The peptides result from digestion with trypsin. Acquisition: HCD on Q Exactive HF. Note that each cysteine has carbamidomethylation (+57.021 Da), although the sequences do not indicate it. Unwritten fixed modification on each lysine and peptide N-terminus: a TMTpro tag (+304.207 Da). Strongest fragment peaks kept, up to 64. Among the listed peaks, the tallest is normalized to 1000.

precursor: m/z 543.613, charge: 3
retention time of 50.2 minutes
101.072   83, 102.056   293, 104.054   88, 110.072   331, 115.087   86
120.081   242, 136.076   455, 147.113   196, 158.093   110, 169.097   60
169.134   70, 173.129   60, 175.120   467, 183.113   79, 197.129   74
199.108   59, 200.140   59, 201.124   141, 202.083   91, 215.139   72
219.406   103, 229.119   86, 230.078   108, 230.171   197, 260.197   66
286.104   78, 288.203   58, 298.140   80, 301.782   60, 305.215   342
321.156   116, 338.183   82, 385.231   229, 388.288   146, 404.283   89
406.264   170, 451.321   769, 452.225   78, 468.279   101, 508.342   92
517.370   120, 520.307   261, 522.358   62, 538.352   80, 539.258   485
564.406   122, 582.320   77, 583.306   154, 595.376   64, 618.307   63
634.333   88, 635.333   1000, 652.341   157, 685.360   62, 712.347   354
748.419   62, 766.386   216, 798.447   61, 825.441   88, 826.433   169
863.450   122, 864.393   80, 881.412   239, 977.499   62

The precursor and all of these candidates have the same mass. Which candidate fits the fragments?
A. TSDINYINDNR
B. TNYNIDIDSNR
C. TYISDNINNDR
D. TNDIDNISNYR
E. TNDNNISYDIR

Pick D, TNDIDNISNYR.

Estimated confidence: near certain
Fragment ions:
y1: 175.120
y2: 338.183
y3: 452.225
y4: 539.258
y5: 652.341
y6: 766.386
y7: 881.412
b1: 406.264
b2: 520.307
b3: 635.333
b4: 748.419
b5: 863.450
b6: 977.499
y1-NH3: 158.093
y2-NH3: 321.156
y5-H2O: 634.333
y7-NH3: 864.393
b3-NH3: 618.307
int. IS-CO: 173.129
int. IS-H2O: 183.113
int. IS: 201.124
int. SN: 202.083
int. DI: 229.119
int. ND: 230.078
Imm-Y: 136.076
whole tag: 305.215